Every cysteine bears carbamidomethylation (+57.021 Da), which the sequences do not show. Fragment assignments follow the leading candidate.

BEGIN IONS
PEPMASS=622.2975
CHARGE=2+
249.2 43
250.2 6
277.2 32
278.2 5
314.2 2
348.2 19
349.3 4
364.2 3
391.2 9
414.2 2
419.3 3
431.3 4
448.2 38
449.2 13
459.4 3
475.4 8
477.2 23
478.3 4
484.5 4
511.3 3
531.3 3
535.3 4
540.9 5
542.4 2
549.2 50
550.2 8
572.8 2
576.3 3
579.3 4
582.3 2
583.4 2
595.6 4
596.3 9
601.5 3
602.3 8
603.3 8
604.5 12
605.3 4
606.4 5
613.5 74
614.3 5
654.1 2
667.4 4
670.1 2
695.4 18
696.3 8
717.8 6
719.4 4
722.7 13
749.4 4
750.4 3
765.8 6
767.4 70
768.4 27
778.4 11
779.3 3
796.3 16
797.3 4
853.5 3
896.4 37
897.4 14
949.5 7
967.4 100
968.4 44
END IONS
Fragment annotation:
a2: 249.2
b2: 277.2
b3: 348.2
y3: 391.2
y4-NH3: 431.3
y4: 448.2
b4: 477.2
b4 M+1: 478.3
y5-H2O: 531.3
y5: 549.2
y5 M+1: 550.2
a5: 596.3
y6-H2O: 602.3
precursor-H2O²⁺: 613.5
b6: 695.4
b6 M+1: 696.3
y7-H2O: 749.4
y7: 767.4
y7 M+1: 768.4
b7-H2O: 778.4
b7-H2O M+1: 779.3
b7: 796.3
b7 M+1: 797.3
b8: 853.5
y8: 896.4
y8 M+1: 897.4
y9-H2O: 949.5
y9: 967.4
y9 M+1: 968.4
Best hit: YLAEFATGTDR 0.90
Modified residues: none; Chemical formula: C55H82N14O19; Calculated monoisotopic mass: 1242.5881 Da; Error: -6.1 ppm; Share of listed intensity explained: 81%; Bond coverage: 6 of 10; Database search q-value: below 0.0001; Residues the ladder does not order: Y1-L2, F5-A6, T9-R11

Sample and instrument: The sample material stems from Magallana gigas. Experimental condition: material: gill mitochondria; extract: phosphoprotein-enriched mitochondrial proteins. Protein digestion was performed with trypsin. The fragment scans are low resolution (about ±0.5 m/z).